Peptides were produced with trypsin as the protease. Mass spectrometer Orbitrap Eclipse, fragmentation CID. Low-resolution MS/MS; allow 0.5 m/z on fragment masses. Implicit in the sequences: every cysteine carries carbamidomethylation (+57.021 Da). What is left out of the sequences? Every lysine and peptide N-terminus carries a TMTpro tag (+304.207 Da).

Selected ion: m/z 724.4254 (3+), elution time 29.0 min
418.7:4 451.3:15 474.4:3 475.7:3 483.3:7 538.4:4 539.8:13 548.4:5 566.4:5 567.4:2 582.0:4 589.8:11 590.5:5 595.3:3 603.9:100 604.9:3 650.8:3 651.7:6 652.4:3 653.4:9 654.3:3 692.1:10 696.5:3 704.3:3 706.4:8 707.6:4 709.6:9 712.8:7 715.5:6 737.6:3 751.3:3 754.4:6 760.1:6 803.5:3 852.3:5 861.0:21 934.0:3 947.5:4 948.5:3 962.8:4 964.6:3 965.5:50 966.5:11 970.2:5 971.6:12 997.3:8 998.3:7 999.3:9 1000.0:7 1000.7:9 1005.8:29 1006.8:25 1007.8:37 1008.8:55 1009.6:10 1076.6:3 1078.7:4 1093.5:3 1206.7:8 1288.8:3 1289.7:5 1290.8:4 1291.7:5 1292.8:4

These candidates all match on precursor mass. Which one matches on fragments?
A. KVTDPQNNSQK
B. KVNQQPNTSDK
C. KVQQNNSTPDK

Option B. Matched b and y ions by option: 5 for A, 19 for B and 13 for C.

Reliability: 99%
Ions assigned: 451.3 (y1 +K) | 566.4 (y2 +D) | 653.4 (y3 +S) | 754.4 (y4 +T) | 965.5 (y6 +PN) | 483.3 (y6(2+)) | 1093.5 (y7 +Q) | 737.6 (b1 +K) | 1078.7 (b4 +VNQ) | 539.8 (b4(2+)) | 1206.7 (b5 +Q) | 603.9 (b5(2+)) | 652.4 (b6(2+) +P) | 760.1 (b8(2+) +NT) | 803.5 (b9(2+) +S) | 861.0 (b10(2+) +D) | 548.4 (y2-H2O) | 709.6 (b7(2+) or a1) | 567.4 (y2 isotope) | 654.3 (y3 isotope) | 966.5 (y6 isotope)